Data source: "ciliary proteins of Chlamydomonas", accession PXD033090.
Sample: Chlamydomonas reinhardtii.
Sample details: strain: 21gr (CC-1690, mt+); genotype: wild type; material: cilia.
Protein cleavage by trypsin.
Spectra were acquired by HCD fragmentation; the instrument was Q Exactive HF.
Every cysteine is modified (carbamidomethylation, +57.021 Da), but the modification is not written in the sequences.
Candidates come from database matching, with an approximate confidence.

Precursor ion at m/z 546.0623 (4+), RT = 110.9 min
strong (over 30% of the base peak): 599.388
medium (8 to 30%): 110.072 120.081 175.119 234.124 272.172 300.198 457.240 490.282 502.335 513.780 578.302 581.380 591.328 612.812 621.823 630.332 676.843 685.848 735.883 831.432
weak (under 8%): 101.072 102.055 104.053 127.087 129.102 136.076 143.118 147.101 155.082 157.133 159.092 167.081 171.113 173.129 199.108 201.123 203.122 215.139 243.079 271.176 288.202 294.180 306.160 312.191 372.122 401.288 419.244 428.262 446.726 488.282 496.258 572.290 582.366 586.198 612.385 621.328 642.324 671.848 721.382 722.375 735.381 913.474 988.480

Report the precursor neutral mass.
Take the m/z, subtract 1.00728, multiply what remains by 4, and you get 2180.220 Da.

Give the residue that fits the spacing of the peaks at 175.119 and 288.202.
Measured gap 113.083 versus residue mass 113.084: a match to leucine or isoleucine (L/I).

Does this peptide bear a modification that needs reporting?
The answer is no.

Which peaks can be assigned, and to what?
175.119 → y1
288.202 → y2
401.288 → y3
502.335 → y4
599.388 → y5
300.198 → y5²⁺
913.474 → b9
457.240 → b9²⁺
513.780 → b10²⁺
578.302 → b11²⁺
621.823 → b12²⁺
685.848 → b13²⁺
735.381 → b14²⁺
271.176 → y2-NH3
581.380 → y5-H2O
582.366 → y5-NH3
612.812 → b12-H2O²⁺
676.843 → b13-H2O²⁺
127.087 → internal GP-CO
155.082 → internal GP
171.113 → internal PT-CO
199.108 → internal PT
215.139 → internal TL
294.180 → internal IPT-H2O
312.191 → internal IPT
101.072 → Imm-Q
102.055 → Imm-E
104.053 → Imm-M
110.072 → Imm-H
735.883 → b14²⁺ isotope

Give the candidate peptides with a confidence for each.
  KGPPPAPMHLESQVIPTLIR (99%)